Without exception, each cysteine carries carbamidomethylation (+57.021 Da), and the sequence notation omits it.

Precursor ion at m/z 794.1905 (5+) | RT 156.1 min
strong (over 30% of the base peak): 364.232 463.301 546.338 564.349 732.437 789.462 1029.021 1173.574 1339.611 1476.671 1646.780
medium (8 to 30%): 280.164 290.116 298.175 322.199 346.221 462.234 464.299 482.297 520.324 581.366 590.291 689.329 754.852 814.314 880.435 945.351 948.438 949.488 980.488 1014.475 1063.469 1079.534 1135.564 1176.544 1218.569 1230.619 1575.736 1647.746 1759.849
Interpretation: HLIVTPAGCGEQNMIGMTPTVIAVHYLDQTEQWEK
Confidence: near certain
Calculated mass: 3965.9114 Da; Error: +1.2 ppm; Backbone bonds with an ion: 23 of 34; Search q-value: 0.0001
Annotation: 462.234 is y3, 590.291 is y4, 948.438 is y7, 1063.469 is y8, 1176.544 is y9, 1339.611 is y10, 1476.671 is y11, 1575.736 is y12, 1646.780 is y13, 1759.849 is y14, 880.435 is y14^2, 980.488 is y16^2, 1029.021 is y17^2, 1079.534 is y18^2, 1173.574 is y20^2, 364.232 is b3, 463.301 is b4, 564.349 is b5, 732.437 is b7, 789.462 is b8, 949.488 is b9, 1135.564 is b11, 689.329 is b13^2, 754.852 is b14^2, 346.221 is b3-H2O, 546.338 is b5-H2O, 322.199 is b6-H2O^2, 280.164 is int VTP-H2O, 290.116 is int GMT, 298.175 is int VTP, 482.297 is int PTVIA, 581.366 is int PTVIAV

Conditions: Protease: trypsin. The peptides were measured on Q Exactive Plus.